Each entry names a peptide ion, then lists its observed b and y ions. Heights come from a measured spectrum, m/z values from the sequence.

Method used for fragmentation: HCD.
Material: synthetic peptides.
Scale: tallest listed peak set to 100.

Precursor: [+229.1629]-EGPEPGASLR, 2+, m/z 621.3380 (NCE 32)
175.119: 37 y1
288.203: 4 y2
359.213: 41 b1
375.235: 2 y3
416.234: 17 b2
446.272: 2 y4
503.294: 1 y5
513.287: 4 b3
600.346: 98 y6
642.330: 100 b4
729.389: 2 y7
739.382: 1 b5
796.404: 8 b6
826.442: 15 y8
867.441: 17 b7
883.463: 48 y9
954.473: 19 b8
1067.557: 15 b9

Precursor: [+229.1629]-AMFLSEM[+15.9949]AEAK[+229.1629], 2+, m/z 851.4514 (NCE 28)
301.207: 74 b1
376.276: 100 y1
432.248: 86 b2
447.313: 98 y2
576.355: 27 y3
579.316: 99 b3
647.393: 42 y4
692.400: 98 b4
779.432: 34 b5
794.428: 19 y5
908.475: 45 b6
923.471: 16 y6
1010.503: 31 y7
1123.587: 17 y8
1255.590: 13 b9
1326.627: 12 b10
1401.696: 8 y10

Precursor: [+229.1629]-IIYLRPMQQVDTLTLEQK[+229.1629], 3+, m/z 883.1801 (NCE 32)
343.254: 50 b1
376.276: 50 y1
504.334: 25 y2
633.377: 25 y3
736.436: 25 b10^2
793.950: 100 b11^2
844.474: 25 b12^2
847.509: 25 y5
901.016: 25 b13^2
951.540: 25 b14^2
1061.640: 50 y7
1072.603: 25 b16^2
1153.143: 50 y17^2

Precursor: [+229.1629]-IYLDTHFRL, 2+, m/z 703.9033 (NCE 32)
288.203: 3 y2
343.254: 40 b1
435.271: 5 y3
486.771: 14 b6^2
506.318: 16 b2
560.305: 17 b7^2
572.330: 5 y4
619.402: 8 b3
673.378: 99 y5
734.429: 100 b4
788.405: 9 y6
835.476: 14 b5
901.489: 9 y7
972.535: 6 b6
1064.552: 29 y8
1119.604: 3 b7

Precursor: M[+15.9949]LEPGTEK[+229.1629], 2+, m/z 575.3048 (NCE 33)
261.127: 46 b2
376.276: 13 y1
380.724: 21 y5^2
390.169: 50 b3
445.245: 1 y6^2
505.318: 8 y2
606.366: 4 y3
663.387: 6 y4
760.440: 100 y5
889.483: 6 y6

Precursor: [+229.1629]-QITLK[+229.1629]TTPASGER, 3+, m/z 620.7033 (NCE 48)
175.119: 79 y1
181.095: 3 y3^2
304.162: 5 y2
358.229: 100 b1
361.183: 7 y3
448.215: 9 y4
471.313: 31 b2
519.252: 4 y5
521.855: 19 b5^2
572.361: 40 b3
588.333: 4 y9^2
616.305: 29 y6
622.903: 8 b7^2
644.875: 3 y10^2
685.445: 13 b4
695.399: 4 y11^2
717.353: 7 y7
818.400: 10 y8
1175.658: 2 y9
1288.742: 2 y10

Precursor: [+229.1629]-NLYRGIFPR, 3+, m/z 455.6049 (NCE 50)
175.119: 43 y1
210.124: 2 y3^2
272.172: 21 y2
344.213: 100 b1
373.227: 1 y6^2
388.734: 15 b4^2
417.245: 7 b5^2
419.240: 9 y3
457.297: 33 b2
473.787: 1 b6^2
532.324: 3 y4
589.346: 12 y5
620.361: 10 b3
745.447: 1 y6
908.510: 3 y7

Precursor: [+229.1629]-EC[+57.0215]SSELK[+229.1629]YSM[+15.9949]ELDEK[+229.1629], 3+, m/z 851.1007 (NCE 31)
359.213: 29 b1
376.276: 33 y1
505.318: 100 y2
519.243: 10 b2
606.275: 6 b3
620.345: 24 y3
646.850: 56 b7^2
728.381: 40 b8^2
733.429: 31 y4
771.897: 30 b9^2
808.934: 6 y9^2
822.350: 24 b5
862.472: 16 y5
865.476: 16 y10^2
909.936: 29 b11^2
935.434: 13 b6
966.478: 16 b12^2
973.513: 8 y12^2
1009.507: 7 y6
1017.029: 7 y13^2
1023.992: 69 b13^2
1088.513: 17 b14^2
1096.539: 17 y7
1097.045: 16 y14^2
1259.603: 8 y8

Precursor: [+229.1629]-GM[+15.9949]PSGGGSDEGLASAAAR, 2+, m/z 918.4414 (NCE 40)
175.119: 49 y1
246.156: 7 y2
287.192: 60 b1
317.193: 7 y3
388.230: 12 y4
434.227: 18 b2
475.262: 11 y5
546.299: 12 y6
618.312: 4 b4
659.383: 5 y7
675.333: 2 b5
701.831: 4 y16^2
716.405: 53 y8
732.355: 2 b6
789.376: 2 b7
845.448: 100 y9
876.408: 4 b8
960.474: 12 y10
991.435: 5 b9
1047.506: 7 y11
1104.528: 11 y12
1120.478: 2 b10
1161.549: 12 y13
1177.499: 11 b11
1218.571: 33 y14
1290.583: 2 b12
1305.603: 16 y15
1402.656: 65 y16

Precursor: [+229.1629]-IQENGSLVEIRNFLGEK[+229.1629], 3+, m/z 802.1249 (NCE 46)
253.163: 23 y2^2
343.254: 100 b1
376.276: 94 y1
471.313: 63 b2
505.318: 17 y2
562.340: 70 y3
600.355: 30 b3
603.364: 24 y8^2
675.424: 29 y4
714.398: 20 b4
771.420: 25 b5
822.492: 11 y5
858.452: 61 b6
936.535: 13 y6
971.536: 28 b7
1031.560: 4 y16^2
1070.604: 9 b8
1199.647: 6 b9

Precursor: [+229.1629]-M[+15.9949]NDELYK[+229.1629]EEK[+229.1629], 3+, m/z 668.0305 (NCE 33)
376.276: 14 y1
377.206: 5 b1
491.249: 2 b2
496.313: 9 y4^2
505.318: 12 y2
577.845: 10 y5^2
606.275: 10 b3
634.387: 25 y6^2
684.865: 4 b7^2
698.908: 43 y7^2
735.318: 3 b4
749.387: 4 b8^2
756.422: 5 y8^2
813.443: 12 y9^2
848.402: 100 b5